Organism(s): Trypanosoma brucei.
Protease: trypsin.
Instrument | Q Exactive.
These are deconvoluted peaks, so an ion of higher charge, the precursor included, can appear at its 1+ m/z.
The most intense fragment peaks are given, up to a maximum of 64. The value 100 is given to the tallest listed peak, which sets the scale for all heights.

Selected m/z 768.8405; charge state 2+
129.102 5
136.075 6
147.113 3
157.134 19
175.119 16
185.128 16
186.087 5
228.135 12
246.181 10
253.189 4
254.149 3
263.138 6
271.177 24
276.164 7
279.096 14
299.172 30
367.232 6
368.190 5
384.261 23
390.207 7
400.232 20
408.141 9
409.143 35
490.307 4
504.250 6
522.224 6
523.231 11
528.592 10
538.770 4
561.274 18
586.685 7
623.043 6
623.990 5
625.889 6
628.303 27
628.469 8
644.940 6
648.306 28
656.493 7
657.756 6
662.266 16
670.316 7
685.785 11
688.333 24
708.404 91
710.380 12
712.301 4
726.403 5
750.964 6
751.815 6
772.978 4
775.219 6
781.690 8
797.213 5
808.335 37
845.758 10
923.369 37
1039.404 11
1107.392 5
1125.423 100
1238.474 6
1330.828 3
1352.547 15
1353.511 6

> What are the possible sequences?
LAGGLSDDC[Carbamidomethyl]SGNNTR (prob. 99%)

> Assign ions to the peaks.
175.12 (y1 +R) | 276.16 (y2 +T) | 390.21 (y3 +N) | 504.25 (y4 +N) | 561.27 (y5 +G) | 648.31 (y6 +S) | 808.34 (y7 +C[Carbamidomethyl]) | 923.37 (y8 +D) | 1125.42 (y10 +SD) | 1352.55 (y13 +GGL) | 712.30 (y14++ +A) | 185.13 (b2 +LA) | 299.17 (b4 +GG) | 157.13 (a2) | 271.18 (a4) | 186.09 (internal AGG) | 228.14 (internal GGL)

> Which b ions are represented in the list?
b2 and b4.

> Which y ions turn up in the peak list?
y1, y2, y3, y4, y5, y6, y7, y8, y10, y13 and y14.

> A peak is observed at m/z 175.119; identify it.
The ion y1 accounts for m/z 175.119: the last residue (R), charge 1+.